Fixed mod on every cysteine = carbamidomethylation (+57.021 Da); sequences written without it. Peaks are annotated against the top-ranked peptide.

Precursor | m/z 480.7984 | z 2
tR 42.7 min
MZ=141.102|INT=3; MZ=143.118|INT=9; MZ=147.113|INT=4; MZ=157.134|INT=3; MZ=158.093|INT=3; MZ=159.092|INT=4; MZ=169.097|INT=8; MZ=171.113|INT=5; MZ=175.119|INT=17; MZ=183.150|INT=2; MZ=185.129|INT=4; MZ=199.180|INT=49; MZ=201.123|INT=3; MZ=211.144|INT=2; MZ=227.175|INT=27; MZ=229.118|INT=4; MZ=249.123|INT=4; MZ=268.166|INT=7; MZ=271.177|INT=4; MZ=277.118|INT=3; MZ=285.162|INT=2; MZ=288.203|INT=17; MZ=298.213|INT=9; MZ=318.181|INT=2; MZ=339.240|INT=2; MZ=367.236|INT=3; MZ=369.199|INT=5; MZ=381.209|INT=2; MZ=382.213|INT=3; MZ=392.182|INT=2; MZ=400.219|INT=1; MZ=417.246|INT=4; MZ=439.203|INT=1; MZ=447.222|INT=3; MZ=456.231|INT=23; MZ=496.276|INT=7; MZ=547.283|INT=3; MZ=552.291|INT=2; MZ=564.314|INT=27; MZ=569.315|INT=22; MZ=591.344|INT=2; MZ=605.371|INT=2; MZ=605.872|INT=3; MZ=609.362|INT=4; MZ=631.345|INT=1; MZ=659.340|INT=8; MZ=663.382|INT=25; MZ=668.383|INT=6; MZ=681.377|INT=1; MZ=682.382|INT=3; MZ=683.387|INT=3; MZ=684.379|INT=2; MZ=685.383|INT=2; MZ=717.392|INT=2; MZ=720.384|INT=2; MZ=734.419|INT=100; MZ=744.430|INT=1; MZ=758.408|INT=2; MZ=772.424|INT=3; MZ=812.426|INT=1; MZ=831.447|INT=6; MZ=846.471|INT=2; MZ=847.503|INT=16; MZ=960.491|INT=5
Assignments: 143.118 is AV-CO internal, 157.134 is LA-CO internal, 158.093 is y1-NH3+, 171.113 is AV internal, 175.119 is y1+, 185.129 is LA internal, 199.180 is a2+, 227.175 is b2+, 249.123 is FE-CO internal, 271.177 is y2-NH3+, 277.118 is FE internal, 288.203 is y2+, 298.213 is b3+, 318.181 is AVF internal, 400.219 is y3-NH3+, 417.246 is y3+, 447.222 is AVFE internal, 547.283 is y4-NH3+, 564.314 is y4+, 663.382 is y5+, 717.392 is y6-NH3+, 734.419 is y6+, 847.503 is y7+
Putative peptide: LLAVFELR
Estimated probability: 99%
Error: +1.9 ppm
Bonds covered: 7 of 7
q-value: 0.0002
Residues the ladder does not order: none

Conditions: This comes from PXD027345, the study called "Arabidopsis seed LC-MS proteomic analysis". The sample analysed here came from Arabidopsis thaliana. Protein cleavage by trypsin. Fragmentation: HCD; instrument: Q Exactive HF.